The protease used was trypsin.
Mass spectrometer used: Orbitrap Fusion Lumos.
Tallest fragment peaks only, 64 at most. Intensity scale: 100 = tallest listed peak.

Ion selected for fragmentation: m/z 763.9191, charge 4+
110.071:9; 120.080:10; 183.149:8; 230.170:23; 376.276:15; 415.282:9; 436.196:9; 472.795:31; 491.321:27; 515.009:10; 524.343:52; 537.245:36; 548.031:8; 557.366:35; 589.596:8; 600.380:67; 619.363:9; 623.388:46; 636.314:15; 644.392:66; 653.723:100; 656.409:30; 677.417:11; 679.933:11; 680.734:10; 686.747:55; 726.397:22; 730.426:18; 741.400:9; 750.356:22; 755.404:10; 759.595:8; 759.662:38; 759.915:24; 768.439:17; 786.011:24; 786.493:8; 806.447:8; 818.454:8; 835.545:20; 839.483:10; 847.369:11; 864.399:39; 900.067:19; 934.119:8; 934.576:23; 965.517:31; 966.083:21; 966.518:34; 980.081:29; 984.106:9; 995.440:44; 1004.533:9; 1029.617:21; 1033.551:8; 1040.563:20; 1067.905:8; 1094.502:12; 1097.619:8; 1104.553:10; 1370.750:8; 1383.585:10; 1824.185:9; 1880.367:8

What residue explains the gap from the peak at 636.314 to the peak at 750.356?
A difference of 114.042 is observed; it matches asparagine (N), residue mass 114.043.

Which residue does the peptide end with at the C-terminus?
R, that is, arginine.

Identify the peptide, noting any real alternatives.
(tmt)-K(tmt)LEDGK(tmt)LVVEC(cam)VMNNVTC(cam)TR
Certainty: 99%
Also possible: none

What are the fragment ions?
653.723: b11+++
600.380: b10+++
686.747: b12+++
524.343: b8+++
995.440: y8
864.399: y7
759.662: prec-NH3++++
537.245: y4
557.366: b9+++
472.795: b4++
980.081: b11++
491.321: b7+++
759.915: prec-NH3++++ isotope
786.011: b8++
230.170: tag ion
750.356: y6
1029.617: b12++
835.545: b9++
900.067: b10++
730.426: b13+++
768.439: b14+++
636.314: y5
1094.502: y9
679.933: b6++
847.369: y7-NH3
839.483: b16+++
1383.585: y11
436.196: y3
415.282: b3++
806.447: b15+++

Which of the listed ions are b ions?
b3, b4, b6, b7, b8, b9, b10, b11, b12, b13, b14, b15 and b16.

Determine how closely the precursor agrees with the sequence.
Theoretical m/z = 763.9195, thus error = -0.5 ppm.